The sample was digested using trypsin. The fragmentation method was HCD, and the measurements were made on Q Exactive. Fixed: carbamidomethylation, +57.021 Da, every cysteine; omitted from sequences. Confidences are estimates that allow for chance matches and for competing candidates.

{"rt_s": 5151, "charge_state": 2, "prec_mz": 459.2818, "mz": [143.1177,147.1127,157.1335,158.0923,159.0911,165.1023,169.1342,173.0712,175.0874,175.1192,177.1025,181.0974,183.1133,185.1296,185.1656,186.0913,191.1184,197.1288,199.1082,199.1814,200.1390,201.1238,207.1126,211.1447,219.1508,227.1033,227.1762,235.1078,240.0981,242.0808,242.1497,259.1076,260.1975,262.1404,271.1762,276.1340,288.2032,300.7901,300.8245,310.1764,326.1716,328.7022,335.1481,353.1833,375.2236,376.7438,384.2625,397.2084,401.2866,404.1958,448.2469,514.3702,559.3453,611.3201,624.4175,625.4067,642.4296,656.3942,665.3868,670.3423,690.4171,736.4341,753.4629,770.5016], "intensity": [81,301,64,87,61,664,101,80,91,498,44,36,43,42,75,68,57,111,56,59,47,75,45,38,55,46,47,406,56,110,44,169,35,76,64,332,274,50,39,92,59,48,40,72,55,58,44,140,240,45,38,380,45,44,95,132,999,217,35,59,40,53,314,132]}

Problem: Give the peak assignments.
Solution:
- y1-NH3, 158.0923
- y1, 175.1192
- int(LL-CO), 199.1814
- int(LL), 227.1762
- int(QL), 242.1497
- b2-NH3, 259.1076
- y2-NH3, 271.1762
- b2, 276.1340
- y2, 288.2032
- y3-NH3, 384.2625
- y3, 401.2866
- b3, 404.1958
- y4, 514.3702
- y5-NH3, 625.4067
- y5, 642.4296
- y6-NH3, 753.4629

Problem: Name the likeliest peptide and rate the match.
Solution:
* FQQLLLR | 99%